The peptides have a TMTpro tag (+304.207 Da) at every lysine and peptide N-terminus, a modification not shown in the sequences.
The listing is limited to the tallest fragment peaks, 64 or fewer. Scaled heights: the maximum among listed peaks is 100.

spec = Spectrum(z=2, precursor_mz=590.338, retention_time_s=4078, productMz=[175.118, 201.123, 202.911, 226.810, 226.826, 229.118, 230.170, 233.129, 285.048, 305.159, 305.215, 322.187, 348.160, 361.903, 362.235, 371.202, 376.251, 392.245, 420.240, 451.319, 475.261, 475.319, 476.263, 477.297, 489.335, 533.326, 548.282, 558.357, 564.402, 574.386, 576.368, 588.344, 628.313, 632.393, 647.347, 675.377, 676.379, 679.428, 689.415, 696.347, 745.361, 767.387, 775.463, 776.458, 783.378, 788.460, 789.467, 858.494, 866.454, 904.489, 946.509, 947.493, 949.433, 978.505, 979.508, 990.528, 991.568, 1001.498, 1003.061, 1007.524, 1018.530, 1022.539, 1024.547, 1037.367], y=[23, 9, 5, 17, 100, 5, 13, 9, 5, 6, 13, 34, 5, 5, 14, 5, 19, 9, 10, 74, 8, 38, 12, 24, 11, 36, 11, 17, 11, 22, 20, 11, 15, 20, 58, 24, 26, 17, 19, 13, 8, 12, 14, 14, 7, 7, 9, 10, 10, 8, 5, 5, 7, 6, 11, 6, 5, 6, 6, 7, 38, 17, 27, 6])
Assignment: IDVPEFR
Probability: 75%
Close rivals: something else (25%)
Observed mass: 1178.661 Da
Peaks accounted for:
  647.35 y5+
  533.33 b2+
  322.19 y2+
  175.12 y1+
  632.39 b3+
  305.22 cleaved tag
  548.28 y4+
  858.49 b5+
  305.16 y2-NH3+
Probable second peptide in the scan: GLVDSSDLSLNVSR (3+, m/z 589.32): y4+ 475.26, b2+ 475.32, b3+ 574.39, y5+ 588.34, y6+ 675.38, b4+ 689.42, y7+ 788.46, b7+ 978.51

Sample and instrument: Digested with trypsin. Instrument of acquisition: Orbitrap Fusion Lumos.